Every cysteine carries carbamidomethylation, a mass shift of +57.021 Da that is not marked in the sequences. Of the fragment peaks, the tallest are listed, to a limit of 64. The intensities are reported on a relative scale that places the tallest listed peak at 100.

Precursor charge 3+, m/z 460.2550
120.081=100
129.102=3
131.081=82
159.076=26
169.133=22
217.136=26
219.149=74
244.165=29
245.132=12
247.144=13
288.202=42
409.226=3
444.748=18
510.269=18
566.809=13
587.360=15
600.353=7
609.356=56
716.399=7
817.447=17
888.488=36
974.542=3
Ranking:
1) FVLMATEGLNKR: 0.99
Chemical formula: C61H103N17O17S; Precursor mass error: -0.5 ppm; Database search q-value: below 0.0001; From protein: phosphoenolpyruvate--protein phosphotransferase (ptsP, Q88CN5); Species: Pseudomonas putida; Order not fixed by the main ion series: F1-V2, G8-R12
Identified fragments:
m/z 120.081: immonium F
m/z 217.136: int. LM-28
m/z 219.149: a2
m/z 245.132: int. LM
m/z 247.144: b2
m/z 409.226: y7^2+
m/z 444.748: y8^2+
m/z 510.269: y9^2+
m/z 566.809: y10^2+
m/z 587.360: y5
m/z 716.399: y6
m/z 817.447: y7
m/z 888.488: y8

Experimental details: Source species: Pseudomonas putida KT2440. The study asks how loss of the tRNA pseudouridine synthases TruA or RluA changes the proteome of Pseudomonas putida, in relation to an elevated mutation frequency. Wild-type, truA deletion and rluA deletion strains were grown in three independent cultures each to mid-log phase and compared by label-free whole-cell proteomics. The sample: strain: PaW85 (KT2440 isogenic); material: whole cells; genotype: wild type; medium: M9 glucose + casamino acids; time: mid-log phase. The enzyme used for digestion was trypsin. MS used: LTQ Orbitrap XL.